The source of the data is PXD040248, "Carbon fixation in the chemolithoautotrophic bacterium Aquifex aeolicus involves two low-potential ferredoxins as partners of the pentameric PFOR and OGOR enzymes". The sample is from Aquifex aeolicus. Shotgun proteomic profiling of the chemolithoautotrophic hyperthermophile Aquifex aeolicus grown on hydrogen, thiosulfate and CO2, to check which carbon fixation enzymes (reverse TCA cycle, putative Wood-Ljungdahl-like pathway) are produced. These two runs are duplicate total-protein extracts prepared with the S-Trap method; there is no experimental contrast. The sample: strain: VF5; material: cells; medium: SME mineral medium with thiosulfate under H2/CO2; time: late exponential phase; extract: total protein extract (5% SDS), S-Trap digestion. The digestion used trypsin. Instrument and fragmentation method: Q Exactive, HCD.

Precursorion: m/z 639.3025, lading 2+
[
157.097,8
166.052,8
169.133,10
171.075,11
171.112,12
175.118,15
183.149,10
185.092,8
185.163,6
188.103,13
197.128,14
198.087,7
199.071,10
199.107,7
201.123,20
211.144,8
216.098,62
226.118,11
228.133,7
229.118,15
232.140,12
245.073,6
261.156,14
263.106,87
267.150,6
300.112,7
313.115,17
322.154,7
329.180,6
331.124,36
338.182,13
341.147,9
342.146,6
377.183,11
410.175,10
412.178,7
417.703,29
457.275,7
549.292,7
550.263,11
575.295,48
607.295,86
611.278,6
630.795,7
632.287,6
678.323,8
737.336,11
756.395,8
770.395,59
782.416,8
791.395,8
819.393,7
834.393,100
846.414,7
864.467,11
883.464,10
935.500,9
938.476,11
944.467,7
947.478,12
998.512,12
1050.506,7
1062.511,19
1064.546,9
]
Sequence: NTDLPQM(ox)MVGR
Confidence: possible, 50%
Also possible: NTDLPQMM(ox)VGR (possible, 45%)
Same sequence; the site is what is uncertain.
Source protein: O-methyltransferase (omt, O67476) | Residues: 34-44 | Taxon: Aquifex aeolicus | Observed mass: 1276.590 Da
Interpreted peaks, assuming the first: 175.118 y1, 232.140 y2, 737.336 y6, 834.393 y7, 417.703 y7++, 947.478 y8, 1062.511 y9, 216.098 b2, 331.124 b3, 770.395 y7-CH4SO, 998.512 y9-CH4SO, 198.087 b2-H2O, 199.071 b2-NH3, 313.115 b3-H2O, 188.103 a2